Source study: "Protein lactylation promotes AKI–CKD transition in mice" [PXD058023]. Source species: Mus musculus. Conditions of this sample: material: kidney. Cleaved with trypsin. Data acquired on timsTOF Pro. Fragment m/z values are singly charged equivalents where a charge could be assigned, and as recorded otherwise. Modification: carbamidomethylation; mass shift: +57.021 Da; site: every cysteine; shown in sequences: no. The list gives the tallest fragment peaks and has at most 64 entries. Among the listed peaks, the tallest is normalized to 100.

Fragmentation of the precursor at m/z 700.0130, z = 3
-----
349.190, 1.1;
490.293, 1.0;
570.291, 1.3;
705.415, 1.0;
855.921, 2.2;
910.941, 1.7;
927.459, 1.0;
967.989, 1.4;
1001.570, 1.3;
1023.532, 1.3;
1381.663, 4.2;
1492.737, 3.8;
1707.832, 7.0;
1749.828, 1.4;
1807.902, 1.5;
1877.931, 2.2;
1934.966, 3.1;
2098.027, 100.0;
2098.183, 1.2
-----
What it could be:
- YGAVSQGHCHPK[hydroxyisobutyryl]IIDAMK - 40%
Measured neutral mass: 2097.017 Da
Fragment ions: 349.190 [y3], 910.941 [b16++], 967.989 [y17++], 1001.570 [y8], 1492.737 [y12], 1707.832 [y14], 1749.828 [b15], 1877.931 [y16], 1934.966 [y17], 2098.027 [precursor]